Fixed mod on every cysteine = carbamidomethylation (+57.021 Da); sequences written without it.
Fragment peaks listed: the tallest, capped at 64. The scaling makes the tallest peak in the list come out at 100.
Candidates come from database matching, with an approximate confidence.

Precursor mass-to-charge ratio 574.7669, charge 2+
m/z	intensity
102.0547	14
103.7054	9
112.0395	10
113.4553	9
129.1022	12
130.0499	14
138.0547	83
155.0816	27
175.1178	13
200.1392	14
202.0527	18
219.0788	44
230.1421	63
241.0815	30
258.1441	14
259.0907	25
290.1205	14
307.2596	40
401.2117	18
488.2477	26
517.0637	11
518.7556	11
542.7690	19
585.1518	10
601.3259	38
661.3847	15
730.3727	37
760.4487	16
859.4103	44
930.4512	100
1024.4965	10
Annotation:
- 102.05: imm(E)
- 155.08: b2-64
- 175.12: y1
- 219.08: b2
- 241.08: int(EE-18)
- 259.09: int(EE)
- 290.12: b3
- 401.21: y3
- 488.25: y4
- 601.33: y5
- 730.37: y6
- 859.41: y7
- 930.45: y8
Proposed peptide: AM[+15.9949]AEELSPER
Estimated confidence: 0.99
Not ruled out: n/a
Monoisotopic mass: 1147.5179 Da | Neutral mass: 1147.519 Da | Residues the ladder does not order: A1-M2, P8-E9

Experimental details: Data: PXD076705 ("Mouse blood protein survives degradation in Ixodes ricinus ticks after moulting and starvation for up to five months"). Species of origin: Ixodes ricinus. The study asks whether mouse blood proteins taken up by Ixodes ricinus larvae persist through moulting into nymphs and during later starvation, which is relevant to alpha-Gal sensitisation by ticks. Larvae were fed on mice and moulted into nymphs, and pooled nymphs were analysed at 0, 10 and 20 weeks of starvation. Unfed larvae served as the negative control. Conditions of this sample: material: whole tick protein extract (pooled ticks). The protease used was trypsin. Instrument: Q Exactive HF (fragmentation by HCD).